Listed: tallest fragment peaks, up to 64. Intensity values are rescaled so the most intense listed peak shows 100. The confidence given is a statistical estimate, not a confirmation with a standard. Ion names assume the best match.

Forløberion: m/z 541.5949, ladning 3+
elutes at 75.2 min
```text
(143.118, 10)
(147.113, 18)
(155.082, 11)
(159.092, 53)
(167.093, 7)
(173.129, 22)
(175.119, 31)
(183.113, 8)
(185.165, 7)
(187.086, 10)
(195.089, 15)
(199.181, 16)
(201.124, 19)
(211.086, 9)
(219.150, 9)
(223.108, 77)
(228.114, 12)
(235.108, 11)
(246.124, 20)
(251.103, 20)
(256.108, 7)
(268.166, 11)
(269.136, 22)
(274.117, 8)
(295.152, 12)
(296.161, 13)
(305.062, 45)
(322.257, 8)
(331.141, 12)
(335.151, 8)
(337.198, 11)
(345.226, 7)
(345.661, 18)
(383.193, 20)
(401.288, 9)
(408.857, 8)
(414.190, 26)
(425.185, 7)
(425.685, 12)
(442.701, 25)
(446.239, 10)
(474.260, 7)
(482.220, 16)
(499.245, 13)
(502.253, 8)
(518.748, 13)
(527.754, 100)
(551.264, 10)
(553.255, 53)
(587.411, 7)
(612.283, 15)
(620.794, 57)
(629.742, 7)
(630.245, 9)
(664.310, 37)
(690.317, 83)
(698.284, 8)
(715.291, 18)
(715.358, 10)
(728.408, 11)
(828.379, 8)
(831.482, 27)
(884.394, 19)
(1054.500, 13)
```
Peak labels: 175.119 is y1, 335.151 is y2, 482.220 is y3, 553.255 is y4, 690.317 is y5, 345.661 is y5 2+, 414.190 is y6 2+, 884.394 is y7, 442.701 is y7 2+, 499.245 is y8 2+, 1054.500 is y9, 527.754 is y9 2+, 620.794 is y10 2+, 664.310 is y11 2+, 296.161 is b3, 383.193 is b4, 612.283 is y10-NH3 2+, 551.264 is b5-H2O, 155.082 is a2, 268.166 is a3, 167.093 is internal-GH-CO, 173.129 is internal-LS-CO, 183.113 is internal-LS-H2O, 195.089 is internal-GH, 201.124 is internal-LS, 246.124 is internal-SW-CO, 256.108 is internal-SW-H2O, 274.117 is internal-SW, 331.141 is internal-SWG, 159.092 is W immonium
Candidates, best first:
  [-17.0265]-QALSWGLGHHAFC[+57.0215]R, confident, 99%
Modified residues: cyclisation to pyroglutamate on the N-terminus and carbamidomethylation on C13 | Chemical formula: C73H103N23O18S | Matched intensity: 61% | Bond coverage: 11 of 13 | Species: Mus musculus | Observed mass: 1621.763 Da | Order taken from the database: Q1-L3

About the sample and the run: Organism of origin: Mus musculus. Protease for the digest: trypsin. Instrument and fragmentation method: Q Exactive HF, HCD.